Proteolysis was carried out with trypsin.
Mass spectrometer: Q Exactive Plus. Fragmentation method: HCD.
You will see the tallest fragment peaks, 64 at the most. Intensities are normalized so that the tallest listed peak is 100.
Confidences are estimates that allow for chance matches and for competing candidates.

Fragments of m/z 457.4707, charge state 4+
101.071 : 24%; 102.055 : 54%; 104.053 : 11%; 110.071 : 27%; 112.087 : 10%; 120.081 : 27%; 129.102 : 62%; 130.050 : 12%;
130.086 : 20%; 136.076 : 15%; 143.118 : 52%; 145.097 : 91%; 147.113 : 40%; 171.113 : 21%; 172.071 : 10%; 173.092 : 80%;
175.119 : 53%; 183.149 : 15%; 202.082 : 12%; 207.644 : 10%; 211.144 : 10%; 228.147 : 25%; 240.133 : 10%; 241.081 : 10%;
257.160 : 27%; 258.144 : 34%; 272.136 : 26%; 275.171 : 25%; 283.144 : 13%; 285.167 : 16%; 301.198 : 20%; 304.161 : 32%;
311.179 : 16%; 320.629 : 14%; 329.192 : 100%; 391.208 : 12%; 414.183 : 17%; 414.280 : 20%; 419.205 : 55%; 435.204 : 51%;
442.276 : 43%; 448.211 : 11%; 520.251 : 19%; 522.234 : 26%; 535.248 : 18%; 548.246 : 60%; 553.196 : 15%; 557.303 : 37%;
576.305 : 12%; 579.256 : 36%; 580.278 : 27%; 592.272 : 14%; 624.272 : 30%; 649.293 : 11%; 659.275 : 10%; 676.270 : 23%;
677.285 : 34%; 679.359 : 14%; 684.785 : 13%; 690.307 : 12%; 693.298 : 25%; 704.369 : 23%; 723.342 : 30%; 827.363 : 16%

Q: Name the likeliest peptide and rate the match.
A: RATIDSNLEHDNADQK
Confidence: confident, 99%

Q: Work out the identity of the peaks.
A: 101.071 is imm Q, 102.055 is imm E, 110.071 is imm H, 112.087 is imm R-NH3, 129.102 is y1-H2O, 130.086 is y1-NH3, 147.113 is y1, 228.147 is b2, 257.160 is y2-H2O, 258.144 is y2-NH3, 275.171 is y2, 301.198 is a3, 311.179 is b3-H2O, 329.192 is b3, 414.183 is y7^2, 414.280 is a4, 442.276 is b4, 535.248 is y9^2, 557.303 is b5, 592.272 is y10^2, 684.785 is y12-NH3^2, 690.307 is y6, 693.298 is y12^2, 827.363 is y7
Probable second peptide in the scan: RDFEENGSMER [z=3] - 175.119 is y1, 272.136 is b2, 304.161 is y2, 419.205 is b3, 435.204 is y3, 522.234 is y4, 548.246 is b4, 579.256 is y5, 677.285 is b5